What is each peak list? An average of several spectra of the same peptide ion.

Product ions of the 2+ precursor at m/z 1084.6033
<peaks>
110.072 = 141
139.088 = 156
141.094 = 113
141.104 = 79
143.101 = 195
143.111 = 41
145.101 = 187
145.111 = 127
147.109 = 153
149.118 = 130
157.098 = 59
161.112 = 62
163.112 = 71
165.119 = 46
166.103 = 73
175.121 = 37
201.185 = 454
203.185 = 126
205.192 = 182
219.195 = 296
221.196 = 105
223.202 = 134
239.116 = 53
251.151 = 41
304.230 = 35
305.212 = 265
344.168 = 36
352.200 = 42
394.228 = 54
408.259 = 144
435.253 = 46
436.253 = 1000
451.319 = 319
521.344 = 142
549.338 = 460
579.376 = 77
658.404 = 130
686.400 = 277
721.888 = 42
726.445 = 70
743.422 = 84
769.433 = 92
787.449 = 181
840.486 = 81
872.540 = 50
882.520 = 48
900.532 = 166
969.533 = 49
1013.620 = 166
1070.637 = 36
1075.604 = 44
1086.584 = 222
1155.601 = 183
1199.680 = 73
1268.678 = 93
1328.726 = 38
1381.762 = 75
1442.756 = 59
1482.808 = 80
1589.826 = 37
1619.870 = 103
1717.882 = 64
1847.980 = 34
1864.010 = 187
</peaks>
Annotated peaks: y1 +K[+304.2054] 451.319, y2 +Q 579.376, y3 +F 726.445, y4 +N 840.486, y5 +E 969.533, y7 +GE 1155.601, y8 +L 1268.678, y9 +L 1381.762, y10 +T 1482.808, y11 +H 1619.870, b1 +[+304.2054]-M 436.253, b2 +I 549.338, b3 +H 686.400, b4 +T 787.449, b5 +L 900.532, b6 +L 1013.620, b7 +G 1070.637, b8 +E 1199.680, b9 +E 1328.726, b10 +N 1442.756, b10++ 721.888, b11 +F 1589.826, b12 +Q 1717.882, b4-H2O 769.433, b5-H2O 882.520, a1 408.259, a2 521.344, a3 658.404, a5 872.540, p-H2O++ 1075.604, internal HT 239.116, internal IH 251.151, internal IHT 352.200, imm H 110.072, intact tag 305.212
Plausible peptides: {"[+304.2054]-MIHTLLGEENFQK[+304.2054]": "99%"}
Formula: C83[13C]14H158N24[15N]2O27S; Calculated monoisotopic mass: 2167.1921 Da; Share of listed intensity explained: 58%; Protein match: Aminopeptidase N (pepN, P04825); Species: Escherichia coli; Residues the ladder does not order: none

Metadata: Organism of origin: Escherichia coli. Acquired with HCD fragmentation.